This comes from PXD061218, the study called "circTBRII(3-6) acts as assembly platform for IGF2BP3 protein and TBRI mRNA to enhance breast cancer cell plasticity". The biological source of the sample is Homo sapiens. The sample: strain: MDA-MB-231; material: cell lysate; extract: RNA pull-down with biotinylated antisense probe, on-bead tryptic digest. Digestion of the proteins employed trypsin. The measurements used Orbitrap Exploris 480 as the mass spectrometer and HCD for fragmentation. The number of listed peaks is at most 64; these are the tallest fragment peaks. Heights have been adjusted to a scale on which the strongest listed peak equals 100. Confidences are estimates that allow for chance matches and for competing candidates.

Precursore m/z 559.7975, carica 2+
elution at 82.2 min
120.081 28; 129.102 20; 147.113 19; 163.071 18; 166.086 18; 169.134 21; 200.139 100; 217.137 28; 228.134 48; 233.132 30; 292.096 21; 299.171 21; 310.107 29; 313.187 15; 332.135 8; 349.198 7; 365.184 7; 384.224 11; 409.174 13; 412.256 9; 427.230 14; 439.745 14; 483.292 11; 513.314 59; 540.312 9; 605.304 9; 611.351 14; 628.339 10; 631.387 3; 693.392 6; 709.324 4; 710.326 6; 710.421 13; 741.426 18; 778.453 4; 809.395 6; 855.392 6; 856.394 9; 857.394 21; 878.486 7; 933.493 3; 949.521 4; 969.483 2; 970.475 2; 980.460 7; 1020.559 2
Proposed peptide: NIAQIAVVM[Oxidation]GS, probability 99%
Modified residues: oxidation on M9 | Monoisotopic mass: 1117.5801 Da | Precursor mass error: +0.3 ppm | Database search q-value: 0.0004 | From protein: Methylcrotonoyl-CoA carboxylase beta chain, mitochondrial (MCCC2, Q9HCC0) | Position in protein: 205-215 | Organism: Homo sapiens | Observed mass: 1117.580 Da | Specificity: one end was not made by the enzyme | Order taken from the database: N1-I2, G10-S11
Assignments: 163.071: y2 | 310.107: y3 | 409.174: y4 | 228.134: b2 | 299.171: b3 | 427.230: b4 | 540.312: b5 | 611.351: b6 | 710.421: b7 | 292.096: y3-H2O | 693.392: b7-NH3 | 200.139: a2 | 313.187: int IAQ | 384.224: int AQIA | 412.256: int QIAV